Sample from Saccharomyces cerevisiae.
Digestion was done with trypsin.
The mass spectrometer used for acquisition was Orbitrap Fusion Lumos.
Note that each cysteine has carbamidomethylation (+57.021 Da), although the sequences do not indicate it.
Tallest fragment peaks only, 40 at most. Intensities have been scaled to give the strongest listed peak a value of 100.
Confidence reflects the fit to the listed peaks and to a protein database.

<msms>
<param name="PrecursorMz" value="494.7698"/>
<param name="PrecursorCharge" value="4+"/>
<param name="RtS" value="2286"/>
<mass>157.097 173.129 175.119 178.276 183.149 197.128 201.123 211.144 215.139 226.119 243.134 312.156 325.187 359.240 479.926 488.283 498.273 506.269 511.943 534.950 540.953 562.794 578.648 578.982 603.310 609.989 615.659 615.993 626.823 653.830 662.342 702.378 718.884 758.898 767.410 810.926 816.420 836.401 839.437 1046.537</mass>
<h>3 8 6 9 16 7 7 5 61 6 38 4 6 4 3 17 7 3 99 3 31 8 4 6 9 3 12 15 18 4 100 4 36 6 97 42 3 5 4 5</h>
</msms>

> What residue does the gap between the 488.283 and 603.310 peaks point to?
The distance between the peaks is 115.027, which fits the residue mass of aspartate (D), 115.027.

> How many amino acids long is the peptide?
It has 17 residues.

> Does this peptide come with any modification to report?
No.

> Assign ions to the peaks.
173.129 int LS-CO, 175.119 y1, 183.149 int PI-CO, 201.123 int LS, 211.144 int PI, 215.139 a2, 243.134 b2, 359.240 y3, 488.283 y4, 498.273 y8++, 511.943 y13+++, 540.953 y14+++, 562.794 y9++, 578.648 y15+++, 578.982 y15+++ M+1, 603.310 y5, 626.823 y10++, 653.830 y11-NH3++, 662.342 y11++, 702.378 y6, 718.884 y12++, 758.898 y13-NH3++, 767.410 y13++, 810.926 y14++, 839.437 y7

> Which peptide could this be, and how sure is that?
LELSPIAQERHVDEAIR [99%]

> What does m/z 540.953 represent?
The identity of the m/z 540.953 peak is y14+++: the last 14 residues (SPIAQERHVDEAIR), charge 3+.

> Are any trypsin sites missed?
Missed after R10; count 1.

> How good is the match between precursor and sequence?
The calculated m/z is 494.7694, so the error is +0.7 ppm.

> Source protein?
Minichromosome maintenance protein 5 (MCM5, P29496), residues 666 to 682.